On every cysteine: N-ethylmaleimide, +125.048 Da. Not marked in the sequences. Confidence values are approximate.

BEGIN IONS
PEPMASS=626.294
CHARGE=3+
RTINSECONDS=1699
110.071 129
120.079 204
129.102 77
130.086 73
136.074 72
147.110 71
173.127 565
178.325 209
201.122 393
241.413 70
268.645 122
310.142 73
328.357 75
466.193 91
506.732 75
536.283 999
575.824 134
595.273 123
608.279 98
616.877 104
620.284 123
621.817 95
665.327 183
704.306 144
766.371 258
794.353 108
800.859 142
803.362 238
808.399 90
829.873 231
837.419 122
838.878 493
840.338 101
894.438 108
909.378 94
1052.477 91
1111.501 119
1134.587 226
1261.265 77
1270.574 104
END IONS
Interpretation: SLAPTHDSSSGATEPYTR (confidence 99%)
Mods: none | Theoretical neutral mass: 1875.8599 Da | Matched intensity: 64% | Termini: one end was not made by the enzyme | Residues the ladder does not order: S1-L2, P4-T5, H6-S10, P15-R18
Annotation: imm H 110.071; imm Y 136.074; a2 173.127; b2 201.122; y4++ 268.645; y4 536.283; p-H2O+++ 620.284; y5 665.327; y13++ 704.306; y6 766.371; y15-H2O++ 794.353; y15++ 803.362; y16-H2O++ 829.873; y7 837.419; y16++ 838.878; y8 894.438; b12 1111.501

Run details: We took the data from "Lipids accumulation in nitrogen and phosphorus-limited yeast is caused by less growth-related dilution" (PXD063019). Species listed for the study: Yarrowia lipolytica and Rhodotorula toruloides. Recorded for this sample: strain: IFO0880; material: cells; method: label-free data-dependent acquisition, Orbitrap Fusion Lumos. Enzymatic digestion was performed using trypsin. Fragmentation: HCD.